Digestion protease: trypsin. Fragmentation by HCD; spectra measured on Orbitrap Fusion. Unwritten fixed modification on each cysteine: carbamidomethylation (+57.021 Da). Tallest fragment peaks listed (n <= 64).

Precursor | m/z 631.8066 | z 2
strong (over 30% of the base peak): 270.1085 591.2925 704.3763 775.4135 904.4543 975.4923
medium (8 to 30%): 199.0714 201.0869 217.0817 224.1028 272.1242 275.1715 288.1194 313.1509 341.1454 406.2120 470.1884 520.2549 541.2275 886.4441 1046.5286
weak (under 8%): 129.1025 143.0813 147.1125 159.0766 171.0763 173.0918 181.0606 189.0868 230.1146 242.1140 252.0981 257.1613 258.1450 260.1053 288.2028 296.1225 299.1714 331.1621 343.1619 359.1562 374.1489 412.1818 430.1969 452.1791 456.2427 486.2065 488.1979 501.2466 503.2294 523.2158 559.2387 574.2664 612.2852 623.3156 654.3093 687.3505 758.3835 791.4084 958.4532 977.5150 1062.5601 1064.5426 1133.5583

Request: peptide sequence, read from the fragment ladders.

Converting the precursor at m/z 631.8066 (2+) to neutral mass gives 1261.599 Da.

Reading from the C-terminal end, the y series starts at water plus a proton (19.018):
y1 147.1125: +128.0947 = K
y2 275.1715: +128.0590 = Q
y3 406.2120: +131.0405 = M
y4 520.2549: +114.0429 = N
y5 591.2925: +71.0376 = A
y6 704.3763: +113.0838 = L/I
y7 775.4135: +71.0372 = A
y8 904.4543: +129.0408 = tentatively E
y9 975.4923: +71.0380 = A
y10 1046.5286: +71.0363 = A
y11 1133.5583: +87.0297 = S
Step from the final y ion to the whole peptide (MH+): 129.05 = E

In the b series, reading runs from the N-terminus and begins at a proton (1.007):
b2 217.0817: +216.0744 = a gap consistent with D + T, or E + S
b3 288.1194: +71.0377 = A
b4 359.1562: +71.0368 = A
b5 488.1979: +129.0417 = tentatively E
b6 559.2387: +71.0408 = A

From these steps alone: ESAA[129.0417]ALANMQK. L stands for leucine or isoleucine, which have the same mass.

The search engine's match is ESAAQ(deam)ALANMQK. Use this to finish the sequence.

Q(deam) weighs 129.043, for the gap of 129.0417.
The peptide's calculated mass is 1261.597 Da.

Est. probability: 99%
Peaks accounted for: 129.1025 is y1-H2O; 143.0813 is int AA; 147.1125 is y1; 159.0766 is int SA; 173.0918 is int AQ(deam)-CO; 189.0868 is a2; 199.0714 is b2-H2O; 201.0869 is int AQ(deam); 217.0817 is b2; 230.1146 is int SAA; 257.1613 is y2-H2O; 258.1450 is y2-NH3; 260.1053 is int MQ; 270.1085 is b3-H2O; 272.1242 is int AAQ(deam); 275.1715 is y2; 288.1194 is b3; 299.1714 is int LAN; 331.1621 is a4; 341.1454 is b4-H2O; 343.1619 is int AAQ(deam)A; 359.1562 is b4; 374.1489 is int NMQ; 406.2120 is y3; 470.1884 is b5-H2O; 488.1979 is b5; 503.2294 is y4-NH3; 520.2549 is y4; 541.2275 is b6-H2O; 559.2387 is b6; 574.2664 is y5-NH3; 591.2925 is y5; 654.3093 is b7-H2O; 687.3505 is y6-NH3; 704.3763 is y6; 758.3835 is y7-NH3; 775.4135 is y7; 904.4543 is y8; 975.4923 is y9; 1046.5286 is y10; 1133.5583 is y11